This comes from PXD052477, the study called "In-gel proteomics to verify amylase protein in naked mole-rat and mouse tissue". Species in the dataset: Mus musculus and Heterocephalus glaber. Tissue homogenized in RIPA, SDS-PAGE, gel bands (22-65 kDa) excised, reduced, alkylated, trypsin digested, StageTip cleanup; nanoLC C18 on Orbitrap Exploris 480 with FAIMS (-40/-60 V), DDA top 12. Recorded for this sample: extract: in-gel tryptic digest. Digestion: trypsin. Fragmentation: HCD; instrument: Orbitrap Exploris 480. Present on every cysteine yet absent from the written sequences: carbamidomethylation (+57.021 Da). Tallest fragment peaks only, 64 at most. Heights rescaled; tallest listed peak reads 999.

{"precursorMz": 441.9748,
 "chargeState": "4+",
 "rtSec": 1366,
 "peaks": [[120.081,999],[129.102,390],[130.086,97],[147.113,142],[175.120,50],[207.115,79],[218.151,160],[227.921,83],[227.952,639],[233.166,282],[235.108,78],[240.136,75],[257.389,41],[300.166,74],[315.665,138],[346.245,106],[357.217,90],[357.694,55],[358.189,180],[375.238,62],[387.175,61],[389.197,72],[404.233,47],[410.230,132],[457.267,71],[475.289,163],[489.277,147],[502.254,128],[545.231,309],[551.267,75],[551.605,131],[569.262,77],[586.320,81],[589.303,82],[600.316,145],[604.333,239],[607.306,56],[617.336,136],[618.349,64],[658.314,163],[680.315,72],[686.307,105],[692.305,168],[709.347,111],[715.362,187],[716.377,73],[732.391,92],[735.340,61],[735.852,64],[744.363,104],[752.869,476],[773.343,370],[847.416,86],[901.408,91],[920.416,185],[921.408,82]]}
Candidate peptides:
1. IFSGREDLDQEEKAK (0.99)
Modified residues: none
Molecular formula: C75H121N21O28
Bond coverage: 10 of 14
Source protein: Uncharacterized protein KIAA0513 homolog isoform X1 (Kiaa0513, A0AAX6SRH2)
Location: 106-120
Taxon: Heterocephalus glaber
Peak assignments: 120.081 [imm. F], 752.869 [y13^2+], 129.102 [y1-H2O], 233.166 [a2], 604.333 [y5], 715.362 [y6-NH3], 358.189 [y6-NH3^2+], 475.289 [y4], 218.151 [y2], 147.113 [y1], 551.605 [y14^3+ 13C], 709.347 [y12^2+], 346.245 [y3], 130.086 [y1-NH3], 732.391 [y6], 847.416 [y7], 586.320 [y5-H2O], 207.115 [FS-CO internal], 235.108 [FS internal], 551.267 [y14^3+], 357.694 [y6-H2O^2+]